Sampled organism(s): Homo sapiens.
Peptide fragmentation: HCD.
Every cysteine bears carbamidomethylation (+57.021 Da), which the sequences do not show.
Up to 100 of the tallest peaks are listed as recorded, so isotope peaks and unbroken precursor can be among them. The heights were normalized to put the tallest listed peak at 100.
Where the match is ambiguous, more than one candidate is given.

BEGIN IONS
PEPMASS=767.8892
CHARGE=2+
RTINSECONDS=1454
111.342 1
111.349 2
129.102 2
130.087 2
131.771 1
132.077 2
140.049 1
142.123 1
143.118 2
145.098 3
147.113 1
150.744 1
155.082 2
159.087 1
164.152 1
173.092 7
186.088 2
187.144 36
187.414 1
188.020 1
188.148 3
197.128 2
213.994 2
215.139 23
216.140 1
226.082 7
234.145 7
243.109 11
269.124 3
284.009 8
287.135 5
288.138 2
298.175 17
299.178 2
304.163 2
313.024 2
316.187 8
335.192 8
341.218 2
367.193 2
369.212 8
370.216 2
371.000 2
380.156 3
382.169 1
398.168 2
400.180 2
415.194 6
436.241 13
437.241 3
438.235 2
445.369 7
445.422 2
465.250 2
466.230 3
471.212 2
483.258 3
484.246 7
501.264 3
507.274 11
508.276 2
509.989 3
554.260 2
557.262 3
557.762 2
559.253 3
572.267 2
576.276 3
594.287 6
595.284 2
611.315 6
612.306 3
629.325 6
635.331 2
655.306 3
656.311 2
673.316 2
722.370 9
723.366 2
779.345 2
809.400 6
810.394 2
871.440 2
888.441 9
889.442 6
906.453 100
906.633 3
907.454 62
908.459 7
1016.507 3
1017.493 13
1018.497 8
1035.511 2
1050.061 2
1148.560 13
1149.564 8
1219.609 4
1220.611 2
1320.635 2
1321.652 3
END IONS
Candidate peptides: {"TLTANQPSSQATTSK": "very strong"}
Theoretical neutral mass: 1533.7635 Da
Bonds covered: 13 of 14
Measured neutral mass: 1533.764 Da
Ions assigned:
129.102: y1-H2O+
130.087: y1-NH3+
145.098: TA-CO internal
147.113: y1+
155.082: TA-H2O internal
173.092: TA internal
186.088: AN internal
187.144: a2+
188.148: a2+ isotope
197.128: b2-H2O+
215.139: b2+
234.145: y2+
243.109: NQ internal
269.124: TAN-H2O internal
287.135: TAN internal
288.138: TAN internal isotope
298.175: b3-H2O+
299.178: b3-H2O+ isotope
316.187: b3+
335.192: y3+
369.212: b4-H2O+
370.216: b4-H2O+ isotope
400.180: QPSS internal
415.194: TANQ internal
436.241: y4+
437.241: y4+ isotope
483.258: b5-H2O+
484.246: b5-NH3+
501.264: b5+
507.274: y5+
508.276: y5+ isotope
572.267: PSSQAT internal
611.315: b6-H2O+
612.306: b6-NH3+
629.325: b6+
635.331: y6+
722.370: y7+
809.400: y8+
888.441: y9-H2O+
889.442: y9-H2O+ isotope
906.453: y9+
907.454: y9+ isotope
908.459: y9+ 2nd isotope
1016.507: y10-H2O+
1017.493: y10-NH3+
1018.497: y10-NH3+ isotope
1148.560: y11+
1149.564: y11+ isotope
1219.609: y12+
1220.611: y12+ isotope
1320.635: y13+